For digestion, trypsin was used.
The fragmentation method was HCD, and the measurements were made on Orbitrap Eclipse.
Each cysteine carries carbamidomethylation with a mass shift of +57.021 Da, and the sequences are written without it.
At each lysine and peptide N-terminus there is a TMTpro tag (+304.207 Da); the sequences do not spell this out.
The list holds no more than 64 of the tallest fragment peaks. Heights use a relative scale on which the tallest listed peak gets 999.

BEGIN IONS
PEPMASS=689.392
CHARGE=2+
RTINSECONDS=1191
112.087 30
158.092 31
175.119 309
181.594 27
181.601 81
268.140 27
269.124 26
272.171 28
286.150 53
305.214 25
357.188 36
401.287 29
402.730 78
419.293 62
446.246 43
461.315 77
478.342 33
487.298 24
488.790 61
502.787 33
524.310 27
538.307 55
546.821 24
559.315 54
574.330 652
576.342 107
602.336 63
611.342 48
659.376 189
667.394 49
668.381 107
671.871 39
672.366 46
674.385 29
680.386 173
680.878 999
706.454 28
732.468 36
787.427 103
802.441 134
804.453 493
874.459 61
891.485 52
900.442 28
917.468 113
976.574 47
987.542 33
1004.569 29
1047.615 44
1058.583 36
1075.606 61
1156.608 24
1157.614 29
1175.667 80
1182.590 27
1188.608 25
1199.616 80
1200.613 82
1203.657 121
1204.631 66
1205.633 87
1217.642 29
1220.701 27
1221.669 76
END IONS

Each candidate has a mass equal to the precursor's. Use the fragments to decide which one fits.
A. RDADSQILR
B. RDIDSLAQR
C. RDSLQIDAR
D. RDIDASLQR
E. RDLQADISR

(B)

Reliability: 99%
Annotation: y1 175.119 | y4 487.298 | y5 574.330 | y7 802.441 | y8 917.468 | b1 461.315 | b2 576.342 | b4 804.453 | b4++ 402.730 | b5 891.485 | b5++ 446.246 | b6 1004.569 | b6++ 502.787 | b7 1075.606 | b7++ 538.307 | b8 1203.657 | b8++ 602.336 | y1-NH3 158.092 | y2-NH3 286.150 | y3-NH3 357.188 | y8-NH3 900.442 | b2-NH3 559.315 | b4-NH3 787.427 | b5-NH3 874.459 | b6-NH3 987.542 | b7-NH3 1058.583 | a6 976.574 | a7 1047.615 | a8 1175.667 | p-H2O++ 680.386 | p-NH3++ 680.878 | Imm-R-NH3 112.087 | cleaved tag 305.214